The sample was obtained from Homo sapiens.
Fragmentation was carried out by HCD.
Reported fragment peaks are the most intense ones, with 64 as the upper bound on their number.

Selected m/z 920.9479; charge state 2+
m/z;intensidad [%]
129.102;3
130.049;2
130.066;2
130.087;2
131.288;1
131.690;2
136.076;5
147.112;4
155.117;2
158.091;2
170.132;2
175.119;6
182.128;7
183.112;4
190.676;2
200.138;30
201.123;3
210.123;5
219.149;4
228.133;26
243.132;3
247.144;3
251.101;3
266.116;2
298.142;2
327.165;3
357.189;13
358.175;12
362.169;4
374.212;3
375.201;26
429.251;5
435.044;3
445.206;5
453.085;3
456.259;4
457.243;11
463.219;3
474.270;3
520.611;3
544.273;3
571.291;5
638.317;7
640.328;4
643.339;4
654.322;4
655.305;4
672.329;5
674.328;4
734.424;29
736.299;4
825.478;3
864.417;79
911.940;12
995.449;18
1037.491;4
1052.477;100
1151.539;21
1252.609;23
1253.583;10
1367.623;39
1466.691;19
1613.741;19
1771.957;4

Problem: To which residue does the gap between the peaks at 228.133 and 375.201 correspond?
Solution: The residue matching the gap of 147.068 is phenylalanine (F), residue mass 147.068.

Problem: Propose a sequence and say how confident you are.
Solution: QVFVDTVGMPETYQAR
Probability: 0.99
Other candidates: none close

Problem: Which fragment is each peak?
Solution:
175.119	y_1
374.212	y_3
638.317	y_5
864.417	y_7
995.449	y_8
1052.477	y_9
1151.539	y_10
1252.609	y_11
1367.623	y_12
1466.691	y_13
1613.741	y_14
228.133	b_2
375.201	b_3
474.270	b_4
158.091	y_1-NH3
210.123	b_2-H2O
357.189	b_3-H2O
358.175	b_3-NH3
456.259	b_4-H2O
457.243	b_4-NH3
571.291	b_5-H2O
672.329	b_6-H2O
200.138	a_2
911.940	p-H2O++
183.112	int. TV-H2O
201.123	int. TV
219.149	int. VF-CO
247.144	int. VF
362.169	int. FVD
463.219	int. FVDT
136.076	imm. Y

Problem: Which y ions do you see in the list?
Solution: y1, y3, y5, y7, y8, y9, y10, y11, y12, y13 and y14.

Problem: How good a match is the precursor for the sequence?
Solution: The theoretical value, m/z 920.9485, yields a relative error of -0.7 ppm.

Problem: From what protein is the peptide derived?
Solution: Ribonuclease H2 subunit A (RNASEH2A, O75792), residues 137 to 152.

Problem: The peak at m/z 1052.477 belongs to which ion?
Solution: The ion y_9 gives the peak at m/z 1052.477; it corresponds to the last 9 residues (GMPETYQAR), charge 1+.